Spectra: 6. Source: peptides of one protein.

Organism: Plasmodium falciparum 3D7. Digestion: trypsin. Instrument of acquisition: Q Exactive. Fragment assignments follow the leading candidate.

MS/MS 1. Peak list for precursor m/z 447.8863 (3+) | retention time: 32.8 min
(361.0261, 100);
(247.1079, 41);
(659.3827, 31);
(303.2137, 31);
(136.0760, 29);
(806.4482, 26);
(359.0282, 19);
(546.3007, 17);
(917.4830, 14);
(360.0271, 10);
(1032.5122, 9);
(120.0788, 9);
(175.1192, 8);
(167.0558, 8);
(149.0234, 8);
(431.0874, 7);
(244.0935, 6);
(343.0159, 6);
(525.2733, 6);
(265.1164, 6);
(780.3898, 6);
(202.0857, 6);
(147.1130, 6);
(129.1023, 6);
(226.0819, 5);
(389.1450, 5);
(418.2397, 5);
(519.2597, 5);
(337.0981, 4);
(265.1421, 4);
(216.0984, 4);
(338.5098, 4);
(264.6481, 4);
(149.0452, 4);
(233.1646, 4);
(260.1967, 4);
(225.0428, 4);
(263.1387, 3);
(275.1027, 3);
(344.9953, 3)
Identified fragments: 175.12 y1 +R | 303.21 y2 +K | 418.24 y3 +D | 546.30 y4 +Q | 659.38 y5 +L | 806.45 y6 +F | 525.27 y8++ +NE | 264.65 y4-H2O++ | 265.14 y4-NH3++ | 917.48 y7-H2O | 1032.51 y8-NH3 | 275.10 b2-H2O | 389.15 b3-H2O | 265.12 a2 | 216.10 int. NE-CO | 226.08 int. NE-H2O | 244.09 int. NE | 120.08 imm. F | 136.08 imm. Y
Top hit: EYNEFLQDKR
Confidence in the match: 99%

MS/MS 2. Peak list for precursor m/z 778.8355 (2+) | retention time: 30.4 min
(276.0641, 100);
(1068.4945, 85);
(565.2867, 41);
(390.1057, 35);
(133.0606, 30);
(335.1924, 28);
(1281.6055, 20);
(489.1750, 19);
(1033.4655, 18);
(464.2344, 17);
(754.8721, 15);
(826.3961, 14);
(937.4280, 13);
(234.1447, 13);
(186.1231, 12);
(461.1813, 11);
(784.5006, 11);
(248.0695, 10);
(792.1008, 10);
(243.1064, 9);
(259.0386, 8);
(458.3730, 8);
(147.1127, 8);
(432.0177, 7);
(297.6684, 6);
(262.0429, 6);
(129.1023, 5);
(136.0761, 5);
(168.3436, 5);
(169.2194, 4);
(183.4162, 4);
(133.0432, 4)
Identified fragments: 147.11 y1 +K | 234.14 y2 +S | 335.19 y3 +T | 464.23 y4 +E | 565.29 y5 +T | 826.40 y7 +NF | 1068.49 y9 +NQ | 1281.61 y11 +NV | 276.06 b2 +DC[Carbamidomethyl] | 390.11 b3 +N | 489.18 b4 +V | 129.10 y1-H2O | 937.43 y8-NH3 | 248.07 a2 | 461.18 a4 | 243.11 int. NQ | 133.04 imm. C(cam)
Top hit: DC[Carbamidomethyl]NVNQNFTETSK
Confidence in the match: 99%

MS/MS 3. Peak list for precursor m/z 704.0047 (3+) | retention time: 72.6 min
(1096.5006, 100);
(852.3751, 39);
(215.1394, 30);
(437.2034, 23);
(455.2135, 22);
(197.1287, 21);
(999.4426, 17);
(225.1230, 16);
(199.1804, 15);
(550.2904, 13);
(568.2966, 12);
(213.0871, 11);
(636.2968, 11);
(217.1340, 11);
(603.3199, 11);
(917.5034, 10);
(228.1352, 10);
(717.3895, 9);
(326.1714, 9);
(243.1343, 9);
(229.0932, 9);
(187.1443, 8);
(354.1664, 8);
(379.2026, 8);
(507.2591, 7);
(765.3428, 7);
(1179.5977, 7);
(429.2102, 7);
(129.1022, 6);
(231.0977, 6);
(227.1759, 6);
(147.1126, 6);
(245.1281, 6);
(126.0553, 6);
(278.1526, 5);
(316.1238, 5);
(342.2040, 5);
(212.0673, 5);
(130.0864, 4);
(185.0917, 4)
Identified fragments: 147.11 y1 +K | 278.15 y2 +M | 379.20 y3 +T | 507.26 y4 +Q | 636.30 y5 +E | 765.34 y6 +E | 852.38 y7 +S | 999.44 y8 +F | 1096.50 y9 +P | 243.13 b2 +EL | 129.10 y1-H2O | 130.09 y1-NH3 | 245.13 y4-H2O++ | 225.12 b2-H2O | 354.17 b3-H2O | 455.21 b4-H2O | 568.30 b5-H2O | 215.14 a2 | 185.09 int. SP | 199.18 int. IL-CO | 213.09 int. ET-H2O | 227.18 int. IL | 228.14 int. LN | 229.09 int. NN | 231.10 int. ET | 316.12 int. NNS | 429.21 int. LNNS
Top hit: ELETILNNSPFSEEQTMK
Confidence in the match: 99%

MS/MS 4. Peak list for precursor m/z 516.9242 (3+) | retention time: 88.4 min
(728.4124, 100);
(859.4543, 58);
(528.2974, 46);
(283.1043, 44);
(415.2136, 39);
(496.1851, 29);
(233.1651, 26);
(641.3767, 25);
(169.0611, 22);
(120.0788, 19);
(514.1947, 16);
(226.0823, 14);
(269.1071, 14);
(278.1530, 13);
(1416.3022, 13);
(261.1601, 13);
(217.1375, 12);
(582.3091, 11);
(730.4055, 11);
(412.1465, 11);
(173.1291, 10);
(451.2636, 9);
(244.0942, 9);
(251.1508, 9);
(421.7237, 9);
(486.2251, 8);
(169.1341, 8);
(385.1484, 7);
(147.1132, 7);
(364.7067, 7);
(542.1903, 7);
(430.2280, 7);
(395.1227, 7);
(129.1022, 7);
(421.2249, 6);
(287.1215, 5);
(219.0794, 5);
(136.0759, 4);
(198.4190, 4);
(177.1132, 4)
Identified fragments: 147.11 y1 +K | 278.15 y2 +M | 415.21 y3 +H | 528.30 y4 +L | 641.38 y5 +I | 728.41 y6 +S | 364.71 y6++ | 859.45 y7 +M | 430.23 y7++ | 129.10 y1-H2O | 421.22 y7-H2O++ | 421.72 y7-NH3++ | 169.06 b2-H2O | 283.10 b3-H2O | 412.15 b4-H2O | 219.08 int. MS | 226.08 int. NE-H2O | 233.17 int. FL-CO | 244.09 int. NE | 251.15 int. LH | 261.16 int. FL | 269.11 int. HM | 451.26 int. SILH | 120.08 imm. F
Top hit: EGNEFLMSILHMK
Confidence in the match: 99%

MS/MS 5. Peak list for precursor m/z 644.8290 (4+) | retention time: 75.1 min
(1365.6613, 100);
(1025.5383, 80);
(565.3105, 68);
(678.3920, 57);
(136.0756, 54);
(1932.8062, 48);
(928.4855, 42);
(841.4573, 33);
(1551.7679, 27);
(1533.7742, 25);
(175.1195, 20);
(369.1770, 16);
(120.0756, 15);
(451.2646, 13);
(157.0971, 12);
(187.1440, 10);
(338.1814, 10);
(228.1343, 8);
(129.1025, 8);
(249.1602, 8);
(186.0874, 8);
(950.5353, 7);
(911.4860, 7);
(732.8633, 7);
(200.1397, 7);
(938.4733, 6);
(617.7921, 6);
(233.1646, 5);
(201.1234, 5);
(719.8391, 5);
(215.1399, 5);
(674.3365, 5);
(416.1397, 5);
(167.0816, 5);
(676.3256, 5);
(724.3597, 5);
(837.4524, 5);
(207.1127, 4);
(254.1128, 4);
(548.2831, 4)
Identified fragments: 175.12 y1 +R | 338.18 y2 +Y | 451.26 y3 +L | 565.31 y4 +N | 678.39 y5 +I | 841.46 y6 +Y | 928.49 y7 +S | 1025.54 y8 +P | 215.14 b2 +IT | 724.36 b6 | 837.45 b7 +L | 950.54 b8 +I | 1365.66 b12 | 732.86 b13++ +V | 1551.77 b14 +S | 548.28 y4-NH3 | 674.34 b12-H2O++ | 1533.77 b14-H2O | 187.14 a2 | 186.09 int. NA | 200.14 int. IN-CO | 228.13 int. IN | 416.14 int. NADD | 136.08 imm. Y
Top hit: ITEDKHLINADDVSPSYINLYR
Confidence in the match: 99%

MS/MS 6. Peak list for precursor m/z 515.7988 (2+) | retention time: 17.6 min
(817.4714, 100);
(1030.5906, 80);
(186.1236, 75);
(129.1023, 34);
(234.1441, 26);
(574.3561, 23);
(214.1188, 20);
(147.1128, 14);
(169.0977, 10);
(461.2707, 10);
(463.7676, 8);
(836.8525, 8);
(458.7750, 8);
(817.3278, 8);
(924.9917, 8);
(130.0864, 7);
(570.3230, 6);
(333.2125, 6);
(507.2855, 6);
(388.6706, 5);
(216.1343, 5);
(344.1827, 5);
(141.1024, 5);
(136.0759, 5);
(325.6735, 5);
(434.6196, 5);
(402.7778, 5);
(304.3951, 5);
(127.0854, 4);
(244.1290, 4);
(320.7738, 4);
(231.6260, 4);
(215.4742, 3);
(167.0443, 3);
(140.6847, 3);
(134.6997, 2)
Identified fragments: 147.11 y1 +K | 234.14 y2 +S | 333.21 y3 +V | 461.27 y4 +Q | 574.36 y5 +I | 817.47 y7 +DK | 458.78 y8++ +V | 214.12 b2 +NV | 570.32 b5 +DKI | 129.10 y1-H2O | 130.09 y1-NH3 | 216.13 y2-H2O | 186.12 a2 | 507.29 precursor-NH3++ | 1030.59 precursor | 244.13 int. DK
Top hit: NVDKIQVSK
Confidence in the match: 99%

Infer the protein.
High molecular weight rhoptry protein 2 (RhopH2, C0H571).

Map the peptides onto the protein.
EGNEFLMSILHMK (90-102), NVDKIQVSK (314-322), ITEDKHLINADDVSPSYINLYR (412-433), DCNVNQNFTETSK (530-542), EYNEFLQDKR (995-1004), ELETILNNSPFSEEQTMK (1010-1027).

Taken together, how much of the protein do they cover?
Together they cover 85 out of 1378 residues (6%).